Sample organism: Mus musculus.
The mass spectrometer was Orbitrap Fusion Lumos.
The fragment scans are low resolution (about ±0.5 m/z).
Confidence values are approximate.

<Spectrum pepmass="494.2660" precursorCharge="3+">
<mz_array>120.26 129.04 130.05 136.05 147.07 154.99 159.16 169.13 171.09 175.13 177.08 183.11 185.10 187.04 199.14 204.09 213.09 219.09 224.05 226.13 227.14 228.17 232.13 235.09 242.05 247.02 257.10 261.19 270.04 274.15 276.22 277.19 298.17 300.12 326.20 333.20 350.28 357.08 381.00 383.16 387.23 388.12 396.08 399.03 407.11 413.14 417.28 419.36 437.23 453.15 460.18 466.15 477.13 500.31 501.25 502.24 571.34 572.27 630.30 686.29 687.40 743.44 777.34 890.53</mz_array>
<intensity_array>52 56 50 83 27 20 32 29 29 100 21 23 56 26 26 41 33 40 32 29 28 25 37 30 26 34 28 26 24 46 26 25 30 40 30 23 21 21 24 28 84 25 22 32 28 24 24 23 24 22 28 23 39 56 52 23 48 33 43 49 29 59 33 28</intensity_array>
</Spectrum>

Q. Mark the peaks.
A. 175.13 y1 | 274.15 y2 | 387.23 y3 | 500.31 y4 | 686.29 y6 | 743.44 y7 | 460.18 y12³⁺ | 257.10 y2-NH3 | 199.14 b2-H2O | 388.12 y3+i | 687.40 y6+i

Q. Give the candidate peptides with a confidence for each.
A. CLKT(ph)LVGEGILVR (probable, 90%)

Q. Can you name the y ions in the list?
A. y1, y2, y3, y4, y6, y7 and y12.

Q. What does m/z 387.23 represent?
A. m/z 387.23 represents y3, namely the last 3 residues (LVR), charge 1+.

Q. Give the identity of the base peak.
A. The peak at m/z 175.13 is the ion y1, which here means the last residue (R), charge 1+.